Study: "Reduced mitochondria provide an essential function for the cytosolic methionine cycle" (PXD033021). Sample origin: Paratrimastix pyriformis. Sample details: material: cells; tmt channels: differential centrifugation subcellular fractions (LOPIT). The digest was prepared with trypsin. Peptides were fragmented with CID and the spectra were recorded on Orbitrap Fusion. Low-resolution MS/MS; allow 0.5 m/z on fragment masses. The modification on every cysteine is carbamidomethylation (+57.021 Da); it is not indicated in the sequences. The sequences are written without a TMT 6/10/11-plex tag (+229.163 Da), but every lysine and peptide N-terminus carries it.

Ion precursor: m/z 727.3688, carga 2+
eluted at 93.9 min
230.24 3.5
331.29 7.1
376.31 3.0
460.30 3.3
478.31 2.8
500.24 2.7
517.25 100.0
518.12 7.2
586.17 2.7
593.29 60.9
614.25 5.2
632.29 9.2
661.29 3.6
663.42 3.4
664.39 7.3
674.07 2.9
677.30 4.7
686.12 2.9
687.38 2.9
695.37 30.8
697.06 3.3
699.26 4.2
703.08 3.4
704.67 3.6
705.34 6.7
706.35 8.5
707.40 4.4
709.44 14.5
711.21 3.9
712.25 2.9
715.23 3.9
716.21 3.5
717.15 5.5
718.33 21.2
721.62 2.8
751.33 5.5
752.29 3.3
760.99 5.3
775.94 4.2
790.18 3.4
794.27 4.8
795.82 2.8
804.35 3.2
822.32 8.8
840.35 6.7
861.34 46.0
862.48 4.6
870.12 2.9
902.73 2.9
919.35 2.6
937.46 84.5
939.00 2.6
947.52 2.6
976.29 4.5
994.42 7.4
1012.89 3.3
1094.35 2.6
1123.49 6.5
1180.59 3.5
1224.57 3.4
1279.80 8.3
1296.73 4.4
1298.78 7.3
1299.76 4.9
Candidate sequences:
1) TFDASAN(+0.98)GWVR (confident)
PTMs: deamidation on N7 | Chemical formula: C62[13C]4H97N16[15N]O20 | Explained intensity: 65% | From protein: Narbonolide/10-deoxymethynolide synthase PikA1 (PAPYR_8948, A0ABQ8U9J5) | Measured neutral mass: 1452.723 Da | Order not fixed by the main ion series: V10-R11
Peak identities: 331.29: b1; 478.31: b2; 500.24: y4-NH3; 517.25: y4; 518.12: y4 13C; 593.29: b3; 614.25: y5-H2O; 632.29: y5; 664.39: b4; 718.33: p-H2O^2; 751.33: b5; 752.29: b5 13C; 804.35: b6-H2O; 822.32: b6; 861.34: y8; 862.48: y8 13C; 919.35: b7-H2O; 937.46: b7; 994.42: b8; 1123.49: y10; 1180.59: b9